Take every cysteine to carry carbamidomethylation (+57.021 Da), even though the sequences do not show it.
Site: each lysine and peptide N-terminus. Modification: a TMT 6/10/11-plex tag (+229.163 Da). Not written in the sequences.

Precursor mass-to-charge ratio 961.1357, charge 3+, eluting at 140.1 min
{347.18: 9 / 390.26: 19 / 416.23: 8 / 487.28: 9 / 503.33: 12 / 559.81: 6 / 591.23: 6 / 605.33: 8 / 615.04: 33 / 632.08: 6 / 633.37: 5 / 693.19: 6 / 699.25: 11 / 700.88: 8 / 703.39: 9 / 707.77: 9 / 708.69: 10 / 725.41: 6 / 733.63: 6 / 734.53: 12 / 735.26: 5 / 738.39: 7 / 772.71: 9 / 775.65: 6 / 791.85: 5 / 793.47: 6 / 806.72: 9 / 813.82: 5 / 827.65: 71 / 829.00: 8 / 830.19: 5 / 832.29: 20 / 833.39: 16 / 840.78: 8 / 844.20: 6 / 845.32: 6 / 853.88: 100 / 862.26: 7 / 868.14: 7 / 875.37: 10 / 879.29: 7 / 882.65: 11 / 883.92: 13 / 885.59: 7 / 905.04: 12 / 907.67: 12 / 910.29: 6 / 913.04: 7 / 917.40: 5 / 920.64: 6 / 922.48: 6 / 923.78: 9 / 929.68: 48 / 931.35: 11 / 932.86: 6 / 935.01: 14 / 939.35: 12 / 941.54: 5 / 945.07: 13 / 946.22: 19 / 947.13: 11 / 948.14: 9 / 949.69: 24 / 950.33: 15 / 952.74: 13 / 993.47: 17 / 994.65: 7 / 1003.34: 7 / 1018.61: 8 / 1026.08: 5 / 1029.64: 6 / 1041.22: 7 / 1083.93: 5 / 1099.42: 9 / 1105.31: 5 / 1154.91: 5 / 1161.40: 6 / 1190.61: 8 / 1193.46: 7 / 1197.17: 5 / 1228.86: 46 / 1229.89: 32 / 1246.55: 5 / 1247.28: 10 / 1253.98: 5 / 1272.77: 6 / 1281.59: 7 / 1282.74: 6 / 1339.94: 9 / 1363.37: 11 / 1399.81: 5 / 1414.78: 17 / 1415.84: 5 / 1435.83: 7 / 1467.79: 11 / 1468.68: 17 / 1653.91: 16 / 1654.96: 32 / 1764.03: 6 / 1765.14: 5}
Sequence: FTITTEACGEQWPEGLEAEISQR (prob. 0.99)
Mods: only the fixed ones | Elemental formula: C122[13C]4H194N31[15N]O43S | Precursor mass error: +1.7 ppm | Cleavages seen: 10 of 22 | Taxon: Paratrimastix pyriformis | Precursor neutral mass: 2880.385 Da
Labelled peaks: b12++ = 827.65 | y11 = 1228.86 | y11++ = 615.04 | y11 isotope = 1229.89 | y7 = 832.29 | y3 = 390.26 | y12 = 1414.78 | b7 = 993.47 | b12 = 1653.91 | y16++ = 945.07 | y4 = 503.33 | b11++ = 734.53 | b11 = 1467.79 | y12++ = 707.77 | y6 = 703.39 | b7 isotope = 994.65 | b11-H2O++ = 725.41 | b3 = 591.23 | b6 = 922.48 | b5 = 793.47 | y12 isotope = 1415.84

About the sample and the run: Sample origin: Paratrimastix pyriformis. Experimental condition: material: cells; tmt channels: differential centrifugation subcellular fractions (LOPIT). Proteolysis: trypsin. Measured on Orbitrap Fusion (CID). Low-resolution MS/MS; allow 0.5 m/z on fragment masses.